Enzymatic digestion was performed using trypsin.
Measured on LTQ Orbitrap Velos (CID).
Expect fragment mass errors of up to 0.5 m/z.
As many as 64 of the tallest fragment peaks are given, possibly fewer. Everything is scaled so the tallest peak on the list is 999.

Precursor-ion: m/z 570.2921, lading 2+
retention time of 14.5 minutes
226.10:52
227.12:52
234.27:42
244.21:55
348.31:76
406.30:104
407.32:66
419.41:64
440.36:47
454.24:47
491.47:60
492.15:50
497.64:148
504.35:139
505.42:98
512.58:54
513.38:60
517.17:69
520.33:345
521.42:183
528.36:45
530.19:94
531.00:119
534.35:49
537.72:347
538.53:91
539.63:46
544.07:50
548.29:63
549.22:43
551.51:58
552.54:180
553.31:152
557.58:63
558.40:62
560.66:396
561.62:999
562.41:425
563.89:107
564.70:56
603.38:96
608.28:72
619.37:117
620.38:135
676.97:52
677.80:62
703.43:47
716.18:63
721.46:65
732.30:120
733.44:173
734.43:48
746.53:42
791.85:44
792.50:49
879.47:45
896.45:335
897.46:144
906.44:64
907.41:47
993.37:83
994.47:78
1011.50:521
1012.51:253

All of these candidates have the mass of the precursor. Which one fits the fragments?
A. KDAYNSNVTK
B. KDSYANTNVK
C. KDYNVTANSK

C, namely KDYNVTANSK. Per candidate, the matched b and y ions number 6 for A, 5 for B and 17 for C.

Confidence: 99%
Labelled peaks:
226.10,b2-H2O
227.12,b2-NH3
234.27,y2
244.21,b2
348.31,y3
419.41,y4
504.35,b4-NH3
520.33,y5
561.62,prec-H2O^2
603.38,b5-NH3
619.37,y6
620.38,b5
703.43,b6-H2O
721.46,b6
733.44,y7
734.43,y7+i
792.50,b7
879.47,y8-NH3
896.45,y8
897.46,y8+i
906.44,b8
907.41,b8+i
1011.50,y9
1012.51,y9+i